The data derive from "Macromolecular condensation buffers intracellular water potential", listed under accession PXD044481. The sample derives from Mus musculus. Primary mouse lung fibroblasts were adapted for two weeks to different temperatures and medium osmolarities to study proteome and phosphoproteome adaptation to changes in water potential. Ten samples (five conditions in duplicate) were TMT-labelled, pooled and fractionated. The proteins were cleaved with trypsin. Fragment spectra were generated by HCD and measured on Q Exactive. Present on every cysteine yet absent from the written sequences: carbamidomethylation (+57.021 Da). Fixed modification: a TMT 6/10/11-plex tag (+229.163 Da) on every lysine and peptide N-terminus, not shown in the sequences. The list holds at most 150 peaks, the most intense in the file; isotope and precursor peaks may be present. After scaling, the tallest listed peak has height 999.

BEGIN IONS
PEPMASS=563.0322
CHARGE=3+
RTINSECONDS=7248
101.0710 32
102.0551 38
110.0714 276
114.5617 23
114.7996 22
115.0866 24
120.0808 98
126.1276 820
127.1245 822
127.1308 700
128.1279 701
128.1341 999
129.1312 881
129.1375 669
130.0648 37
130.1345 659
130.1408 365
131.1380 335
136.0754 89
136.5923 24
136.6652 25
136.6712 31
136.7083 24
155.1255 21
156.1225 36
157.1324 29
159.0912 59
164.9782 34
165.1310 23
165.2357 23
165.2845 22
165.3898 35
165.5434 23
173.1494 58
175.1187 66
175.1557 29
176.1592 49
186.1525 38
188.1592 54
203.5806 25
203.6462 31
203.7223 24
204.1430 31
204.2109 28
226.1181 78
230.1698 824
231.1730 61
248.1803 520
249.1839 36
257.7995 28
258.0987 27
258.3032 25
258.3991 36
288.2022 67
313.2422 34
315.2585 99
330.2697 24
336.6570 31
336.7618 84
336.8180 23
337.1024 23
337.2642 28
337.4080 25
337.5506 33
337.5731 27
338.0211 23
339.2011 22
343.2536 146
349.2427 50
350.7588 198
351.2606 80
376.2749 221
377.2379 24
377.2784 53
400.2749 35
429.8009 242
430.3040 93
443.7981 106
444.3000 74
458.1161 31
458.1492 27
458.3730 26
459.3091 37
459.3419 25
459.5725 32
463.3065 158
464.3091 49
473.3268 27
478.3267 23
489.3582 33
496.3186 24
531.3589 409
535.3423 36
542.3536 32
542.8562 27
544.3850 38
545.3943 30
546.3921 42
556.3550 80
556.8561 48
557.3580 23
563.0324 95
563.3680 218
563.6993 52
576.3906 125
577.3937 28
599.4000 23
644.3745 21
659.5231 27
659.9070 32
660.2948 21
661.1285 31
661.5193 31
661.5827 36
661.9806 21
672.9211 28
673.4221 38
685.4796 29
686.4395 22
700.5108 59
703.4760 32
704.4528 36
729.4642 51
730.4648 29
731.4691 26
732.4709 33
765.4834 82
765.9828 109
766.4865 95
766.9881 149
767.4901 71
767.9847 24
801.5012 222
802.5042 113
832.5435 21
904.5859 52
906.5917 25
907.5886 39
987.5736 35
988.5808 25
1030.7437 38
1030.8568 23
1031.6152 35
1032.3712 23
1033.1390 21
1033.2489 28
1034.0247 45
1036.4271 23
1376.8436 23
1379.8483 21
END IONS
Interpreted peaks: 376.27 -> y1+ +K; 463.31 -> y2+ +S; 576.39 -> y3+ +L; 704.45 -> y4+ +Q; 801.50 -> y5+ +P; 987.57 -> y6+ +W; 672.92 -> y7++ +K; 343.25 -> b1+ +L; 700.51 -> b2+ +K; 350.76 -> b2++; 443.80 -> b3++ +W; 556.36 -> b5++ +PQ; 686.44 -> y4-H2O+; 315.26 -> a1+; 563.03 -> parent+++; 339.20 -> PQL internal; 101.07 -> immonium Q; 159.09 -> immonium W; 230.17 -> tag ion; 126.13 -> tag reporter; 127.12 -> tag reporter; 127.13 -> tag reporter; 128.13 -> tag reporter; 128.13 -> tag reporter; 129.13 -> tag reporter; 129.14 -> tag reporter; 130.13 -> tag reporter; 130.14 -> tag reporter; 131.14 -> tag reporter; 231.17 -> tag ion iso1; 351.26 -> b2++ iso1; 377.28 -> y1+ iso1; 444.30 -> b3++ iso1; 464.31 -> y2+ iso1; 556.86 -> b5++ iso1; 557.36 -> b5++ iso2; 577.39 -> y3+ iso1; 673.42 -> y7++ iso1; 802.50 -> y5+ iso1; 988.58 -> y6+ iso1
Top hit: LKWPQLSK, 99%
Modifications: only the fixed ones | Elemental formula: C72[13C]12H138N15[15N]3O17 | Theoretical neutral mass: 1686.0801 Da | Precursor error: -3.2 ppm | Matched intensity: 64% | Bonds covered: 7 of 7 | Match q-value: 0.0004 | Species: Mus musculus | Observed mass: 1686.075 Da